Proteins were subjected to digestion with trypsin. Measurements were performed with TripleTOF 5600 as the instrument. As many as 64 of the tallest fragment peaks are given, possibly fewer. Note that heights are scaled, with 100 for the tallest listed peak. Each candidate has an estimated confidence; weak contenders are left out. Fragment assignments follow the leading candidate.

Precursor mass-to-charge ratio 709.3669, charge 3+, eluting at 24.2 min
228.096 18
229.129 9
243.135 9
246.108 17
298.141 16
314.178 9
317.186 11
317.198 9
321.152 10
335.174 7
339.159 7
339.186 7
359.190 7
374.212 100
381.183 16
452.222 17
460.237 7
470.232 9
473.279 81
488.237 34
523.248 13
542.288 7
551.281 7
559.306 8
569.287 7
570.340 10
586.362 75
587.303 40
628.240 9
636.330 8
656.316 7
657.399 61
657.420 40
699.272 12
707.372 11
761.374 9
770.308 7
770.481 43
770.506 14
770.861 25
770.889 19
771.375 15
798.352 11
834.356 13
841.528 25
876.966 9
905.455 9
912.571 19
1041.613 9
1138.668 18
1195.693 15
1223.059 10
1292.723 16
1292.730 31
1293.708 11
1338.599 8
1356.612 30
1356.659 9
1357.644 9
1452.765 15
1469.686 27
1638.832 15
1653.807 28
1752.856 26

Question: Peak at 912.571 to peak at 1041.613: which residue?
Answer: With a residue mass of 129.043, glutamate (E) matches the gap of 129.042.

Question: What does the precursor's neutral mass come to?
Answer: Multiplying (m/z − 1.00728) by 3 gives a neutral mass of 2125.079 Da.

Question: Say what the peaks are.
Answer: 317.198: y3 | 374.212: y4 | 473.279: y5 | 586.362: y6 | 657.399: y7 | 770.481: y8 | 841.528: y9 | 912.571: y10 | 1041.613: y11 | 1138.668: y12 | 1195.693: y13 | 1292.730: y14 | 1452.765: y15 | 1638.832: y17 | 246.108: b3 | 359.190: b4 | 488.237: b5 | 587.303: b6 | 834.356: b8 | 1356.612: b14 | 1469.686: b15 | 1653.807: b17 | 1752.856: b18 | 229.129: y2-NH3 | 761.374: y16-H2O++ | 228.096: b3-H2O | 470.232: b5-H2O | 569.287: b6-H2O | 656.316: b7-H2O | 1338.599: b14-H2O | 460.237: a5 | 559.306: a6 | 243.135: internal-LE | 298.141: internal-PEA | 523.248: internal-PGPEAA

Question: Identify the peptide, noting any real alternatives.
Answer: SSALEVSC[Carbamidomethyl]PGPEAALALVGAAR
Conf.: 0.99

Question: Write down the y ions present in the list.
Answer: y3, y4, y5, y6, y7, y8, y9, y10, y11, y12, y13, y14, y15 and y17.

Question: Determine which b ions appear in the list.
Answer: b3, b4, b5, b6, b8, b14, b15, b17 and b18.

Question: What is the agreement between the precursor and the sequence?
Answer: The deviation from the calculated m/z of 709.3685 is -2.3 ppm.